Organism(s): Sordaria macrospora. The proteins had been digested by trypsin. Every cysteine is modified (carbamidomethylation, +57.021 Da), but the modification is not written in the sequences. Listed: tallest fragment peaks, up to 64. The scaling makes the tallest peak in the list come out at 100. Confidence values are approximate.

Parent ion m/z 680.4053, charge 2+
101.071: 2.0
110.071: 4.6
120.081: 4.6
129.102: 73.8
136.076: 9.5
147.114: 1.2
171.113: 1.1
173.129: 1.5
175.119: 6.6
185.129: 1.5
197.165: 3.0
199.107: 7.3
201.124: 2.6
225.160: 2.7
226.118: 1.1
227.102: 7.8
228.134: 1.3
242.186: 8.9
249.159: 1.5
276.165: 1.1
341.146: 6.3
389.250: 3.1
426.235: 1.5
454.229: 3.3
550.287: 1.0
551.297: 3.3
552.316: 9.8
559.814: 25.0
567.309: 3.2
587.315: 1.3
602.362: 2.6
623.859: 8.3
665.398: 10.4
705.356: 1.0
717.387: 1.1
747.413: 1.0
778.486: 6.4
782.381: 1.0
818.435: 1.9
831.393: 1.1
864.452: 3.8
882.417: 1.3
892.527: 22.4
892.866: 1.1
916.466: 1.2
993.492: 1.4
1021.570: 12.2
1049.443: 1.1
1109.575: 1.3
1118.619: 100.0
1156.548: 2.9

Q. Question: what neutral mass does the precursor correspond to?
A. The m/z less the proton mass (1.00728), all multiplied by 2, is 1358.796 Da.

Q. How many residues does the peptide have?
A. A total of 11 residues.

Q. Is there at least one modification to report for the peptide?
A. No, nothing to report.

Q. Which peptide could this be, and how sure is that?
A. LKPENLLYLTR, probability 99%

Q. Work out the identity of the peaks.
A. 1118.619 (y(9)); 559.814 (y(9)^2+); 892.527 (y(7)); 1021.570 (y(8)); 665.398 (y(5)); 552.316 (y(4)); 136.076 (imm(Y)); 242.186 (b(2)); 623.859 (y(10)^2+); 227.102 (internal PE); 199.107 (internal PE-CO); 175.119 (y(1)); 778.486 (y(6)); 341.146 (internal PEN); 551.297 (y(9)-NH3^2+); 454.229 (internal PENL); 567.309 (internal PENLL); 389.250 (y(3)); 225.160 (b(2)-NH3); 228.134 (internal NL); 276.165 (y(2))

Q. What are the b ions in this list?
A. b2.

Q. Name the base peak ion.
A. The peak at m/z 1118.619 is the ion y(9), which here means the last 9 residues (PENLLYLTR), charge 1+.